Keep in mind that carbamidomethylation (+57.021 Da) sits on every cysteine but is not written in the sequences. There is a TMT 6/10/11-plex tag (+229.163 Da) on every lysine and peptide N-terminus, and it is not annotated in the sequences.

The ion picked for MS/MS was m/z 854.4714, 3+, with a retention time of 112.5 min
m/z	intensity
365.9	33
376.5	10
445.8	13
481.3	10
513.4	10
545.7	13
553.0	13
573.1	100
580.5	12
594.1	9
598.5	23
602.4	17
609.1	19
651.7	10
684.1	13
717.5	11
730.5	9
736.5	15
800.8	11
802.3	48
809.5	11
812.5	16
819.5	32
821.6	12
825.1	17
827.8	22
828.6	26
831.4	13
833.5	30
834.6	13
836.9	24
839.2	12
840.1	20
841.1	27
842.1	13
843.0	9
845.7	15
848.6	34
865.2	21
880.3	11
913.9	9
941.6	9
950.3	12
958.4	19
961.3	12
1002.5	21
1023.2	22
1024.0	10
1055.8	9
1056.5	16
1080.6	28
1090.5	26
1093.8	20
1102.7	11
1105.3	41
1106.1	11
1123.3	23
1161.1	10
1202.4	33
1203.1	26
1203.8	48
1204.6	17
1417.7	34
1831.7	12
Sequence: GH[Oxidation]YTEGAELVDSVLDVVRK - moderate
Fragment annotation:
ion	m/z
y4++	365.9
b6++	445.8
b7++	481.3
b8++	545.7
y8++	573.1
b9++	602.4
y4+	730.5
y11++	736.5
b13++	802.3
y5-NH3+	828.6
b5+	833.5
b5+ iso1	834.6
y13++	836.9
y5+	845.7
precursor-H2O+++	848.6
y14++	865.2
y6-NH3+	941.6
b8+	1090.5
b18++	1093.8
b9+	1203.8
b11+	1417.7

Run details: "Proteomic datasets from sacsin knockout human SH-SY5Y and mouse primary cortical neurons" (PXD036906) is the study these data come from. Origin (species): Mus musculus. Peptides were generated by digestion with trypsin. The peptide ions were fragmented by CID. Fragments were measured at unit resolution, so match them within 0.5 m/z.